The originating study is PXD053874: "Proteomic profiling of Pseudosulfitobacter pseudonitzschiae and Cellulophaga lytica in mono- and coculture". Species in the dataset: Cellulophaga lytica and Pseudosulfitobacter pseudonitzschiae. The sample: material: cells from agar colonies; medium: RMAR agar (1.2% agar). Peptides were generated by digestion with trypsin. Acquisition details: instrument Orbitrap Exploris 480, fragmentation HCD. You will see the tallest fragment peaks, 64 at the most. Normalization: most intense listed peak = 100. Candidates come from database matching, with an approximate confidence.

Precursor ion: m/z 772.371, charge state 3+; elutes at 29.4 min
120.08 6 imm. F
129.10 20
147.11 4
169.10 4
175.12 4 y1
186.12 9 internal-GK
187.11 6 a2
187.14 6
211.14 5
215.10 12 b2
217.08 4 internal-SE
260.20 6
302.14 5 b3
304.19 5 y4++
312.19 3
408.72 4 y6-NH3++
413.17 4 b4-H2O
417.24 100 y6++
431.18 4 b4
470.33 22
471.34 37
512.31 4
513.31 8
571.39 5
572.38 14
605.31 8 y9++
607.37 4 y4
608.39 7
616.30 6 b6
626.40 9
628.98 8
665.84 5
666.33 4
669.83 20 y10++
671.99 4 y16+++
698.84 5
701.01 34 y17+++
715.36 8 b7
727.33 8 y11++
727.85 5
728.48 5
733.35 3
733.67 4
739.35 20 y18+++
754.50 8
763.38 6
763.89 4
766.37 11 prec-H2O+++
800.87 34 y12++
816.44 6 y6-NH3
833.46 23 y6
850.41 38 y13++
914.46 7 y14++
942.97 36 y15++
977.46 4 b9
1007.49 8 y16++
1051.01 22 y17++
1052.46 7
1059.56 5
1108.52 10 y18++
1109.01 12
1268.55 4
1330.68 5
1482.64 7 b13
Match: VDSEGKVFDEFNDPELRYR
Probability correct: 99%
Modifications: none | Theoretical neutral mass: 2314.0866 Da | Intensity explained: 66% | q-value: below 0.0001 | Protein: Lysine--tRNA ligase (lysS, F0RBA9) | Position in protein: 144-162 | Protein's organism: Cellulophaga lytica